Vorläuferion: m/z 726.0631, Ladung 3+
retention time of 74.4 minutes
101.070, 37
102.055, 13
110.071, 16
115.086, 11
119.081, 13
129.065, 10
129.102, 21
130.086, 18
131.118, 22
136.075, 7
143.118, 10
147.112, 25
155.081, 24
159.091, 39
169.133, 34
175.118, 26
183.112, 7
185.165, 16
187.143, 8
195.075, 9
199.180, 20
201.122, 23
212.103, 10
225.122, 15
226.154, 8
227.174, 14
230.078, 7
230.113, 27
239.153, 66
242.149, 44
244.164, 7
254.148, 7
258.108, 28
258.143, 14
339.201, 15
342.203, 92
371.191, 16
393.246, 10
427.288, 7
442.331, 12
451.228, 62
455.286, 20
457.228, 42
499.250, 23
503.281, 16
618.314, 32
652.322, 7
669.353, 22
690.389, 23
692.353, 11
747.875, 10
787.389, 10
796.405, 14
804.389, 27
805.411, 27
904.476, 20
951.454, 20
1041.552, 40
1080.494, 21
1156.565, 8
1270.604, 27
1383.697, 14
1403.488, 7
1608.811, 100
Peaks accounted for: 175.118 y1 +R | 690.389 y6 | 805.411 y7 +D | 904.476 y8 +V | 1041.552 y9 +H | 1156.565 y10 +D | 1270.604 y11 +N | 1383.697 y12 +L | 692.353 y12^2 | 1608.811 y14 +PQ | 342.203 b3 +LDL | 455.286 b4 +L | 747.875 y13-NH3^2 | 796.405 y14-NH3^2 | 201.122 a2 | 427.288 a4 | 339.201 int. IPQ | 451.228 int. HVDV | 101.070 immonium Q | 110.071 immonium H
Proposed sequence: LDLLIPQLNDHVDVLMATR 98%
Elemental formula: C96H162N26O29S | Calculated monoisotopic mass: 2175.1722 Da | Mass error: -2.2 ppm | Intensity explained: 42% | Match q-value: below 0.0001 | Protein: Autoinducer 2 aldolase (HMPREF9195_00530, A0AA87NNM2)

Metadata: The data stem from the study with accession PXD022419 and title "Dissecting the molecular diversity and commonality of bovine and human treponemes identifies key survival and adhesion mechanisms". Experimental condition: material: cell pellet. Digestion protease: trypsin. Note that the instrument was Q Exactive.